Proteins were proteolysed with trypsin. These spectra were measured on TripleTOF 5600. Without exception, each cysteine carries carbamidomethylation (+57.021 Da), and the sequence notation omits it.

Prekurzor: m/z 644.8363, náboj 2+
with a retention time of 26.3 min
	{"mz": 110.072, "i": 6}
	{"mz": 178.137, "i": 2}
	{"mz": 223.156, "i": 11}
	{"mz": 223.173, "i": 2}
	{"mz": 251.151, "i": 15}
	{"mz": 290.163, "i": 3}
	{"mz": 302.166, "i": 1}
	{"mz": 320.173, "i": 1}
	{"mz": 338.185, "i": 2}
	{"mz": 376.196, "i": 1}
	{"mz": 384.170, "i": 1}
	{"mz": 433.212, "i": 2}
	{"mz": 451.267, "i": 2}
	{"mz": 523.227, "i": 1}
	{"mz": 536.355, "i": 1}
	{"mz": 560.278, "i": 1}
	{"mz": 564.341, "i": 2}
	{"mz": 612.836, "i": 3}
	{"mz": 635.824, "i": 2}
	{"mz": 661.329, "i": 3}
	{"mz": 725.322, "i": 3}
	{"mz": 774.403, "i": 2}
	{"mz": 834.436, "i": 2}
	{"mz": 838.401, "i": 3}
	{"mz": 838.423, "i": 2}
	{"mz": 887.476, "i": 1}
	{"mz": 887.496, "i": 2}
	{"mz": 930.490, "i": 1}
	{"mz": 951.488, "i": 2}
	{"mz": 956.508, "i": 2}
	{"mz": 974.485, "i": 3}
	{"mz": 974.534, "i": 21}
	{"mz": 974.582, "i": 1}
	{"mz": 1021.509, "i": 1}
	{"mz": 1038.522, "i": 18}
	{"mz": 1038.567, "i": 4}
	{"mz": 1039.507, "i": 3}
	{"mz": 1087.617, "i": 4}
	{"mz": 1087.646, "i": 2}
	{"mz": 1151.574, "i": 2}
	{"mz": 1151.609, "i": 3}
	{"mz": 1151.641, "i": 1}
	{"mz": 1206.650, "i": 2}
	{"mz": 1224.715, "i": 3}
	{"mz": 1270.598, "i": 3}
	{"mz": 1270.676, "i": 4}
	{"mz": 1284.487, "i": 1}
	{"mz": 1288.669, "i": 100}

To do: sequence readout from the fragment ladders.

Precursor m/z 644.8363, charge 2+, neutral mass 1287.658 Da.

For the y series, read from the C-terminus and start from water plus a proton (19.018):
y(n) 376.196: +357.178 = residues left unassigned
y(n) 523.227: +147.031 = M(+15.99)
y(n) 725.322: +202.095 = a gap, perhaps A + M, or T + T
y(n) 838.401: +113.079 = L/I
y(n) 951.488: +113.087 = L/I
y(n) 1038.522: +87.034 = S
y(n) 1151.609: +113.087 = L/I
Mass difference, last y ion to MH+: 137.06 = H

b series read N-terminus first; origin at a proton (1.007):
b2 251.151: +250.144 = a gap, perhaps H + L/I
b3 338.185: +87.034 = S
b4 451.267: +113.082 = L/I
b5 564.341: +113.074 = L/I

From these steps alone: HLSLL[202.095]M[Oxidation][357.178]. Each L may be isoleucine.

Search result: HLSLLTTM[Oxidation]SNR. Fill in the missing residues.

- TT: calculated 202.095, observed 202.095
- SNR: calculated 357.176, observed 357.178
Calculated mass 1287.661 Da; observed 1287.658 Da.

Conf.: very strong
Annotation:
m/z 110.072: immonium H
m/z 223.156: a2
m/z 251.151: b2
m/z 320.173: b3-H2O
m/z 338.185: b3
m/z 376.196: y3
m/z 451.267: b4
m/z 523.227: y4
m/z 536.355: a5
m/z 560.278: y5-CH4SO
m/z 564.341: b5
m/z 612.836: parent-CH4SO 2+
m/z 635.824: parent-H2O 2+
m/z 661.329: y6-CH4SO
m/z 725.322: y6
m/z 774.403: y7-CH4SO
m/z 838.401: y7
m/z 887.496: y8-CH4SO
m/z 951.488: y8
m/z 1021.509: y9-NH3
m/z 1038.522: y9
m/z 1151.609: y10
m/z 1288.669: parent